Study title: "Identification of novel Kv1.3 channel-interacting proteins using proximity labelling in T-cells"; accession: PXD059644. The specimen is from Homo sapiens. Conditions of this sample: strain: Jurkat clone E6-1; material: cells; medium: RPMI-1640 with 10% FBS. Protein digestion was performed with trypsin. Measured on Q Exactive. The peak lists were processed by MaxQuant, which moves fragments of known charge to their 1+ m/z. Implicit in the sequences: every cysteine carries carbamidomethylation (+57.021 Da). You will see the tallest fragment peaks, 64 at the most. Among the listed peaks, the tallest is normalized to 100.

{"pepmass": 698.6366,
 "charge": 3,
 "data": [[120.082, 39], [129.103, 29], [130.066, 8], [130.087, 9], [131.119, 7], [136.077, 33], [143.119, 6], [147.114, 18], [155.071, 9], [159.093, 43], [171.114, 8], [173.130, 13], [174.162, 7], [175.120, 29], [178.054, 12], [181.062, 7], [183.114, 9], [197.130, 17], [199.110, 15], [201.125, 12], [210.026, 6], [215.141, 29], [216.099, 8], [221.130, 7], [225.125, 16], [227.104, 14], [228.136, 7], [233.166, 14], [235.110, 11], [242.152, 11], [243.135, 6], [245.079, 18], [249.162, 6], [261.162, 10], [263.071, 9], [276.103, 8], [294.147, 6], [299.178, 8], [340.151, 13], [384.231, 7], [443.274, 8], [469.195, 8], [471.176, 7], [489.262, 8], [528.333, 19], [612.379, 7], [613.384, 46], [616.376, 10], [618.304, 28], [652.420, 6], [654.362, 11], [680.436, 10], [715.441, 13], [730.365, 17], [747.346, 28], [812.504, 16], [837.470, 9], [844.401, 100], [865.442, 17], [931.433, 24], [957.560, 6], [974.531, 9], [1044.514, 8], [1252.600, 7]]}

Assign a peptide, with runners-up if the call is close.
ELDEVDM[+15.9949]SDLSPEEQWR, confident

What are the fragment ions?
Imm-W	159.093
y1	175.120
a2	215.141
b2-H2O	225.125
b2	243.135
b3-H2O	340.151
b4-H2O	469.195
y3	489.262
y4	618.304
y5	747.346
y6	844.401
y7	931.433
y8	1044.514

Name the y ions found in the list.
y1, y3, y4, y5, y6, y7 and y8.

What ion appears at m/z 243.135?
m/z 243.135 is b2: the first 2 residues (EL), charge 1+.

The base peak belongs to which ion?
The peak at m/z 844.401 is y6: the last 6 residues (PEEQWR), charge 1+.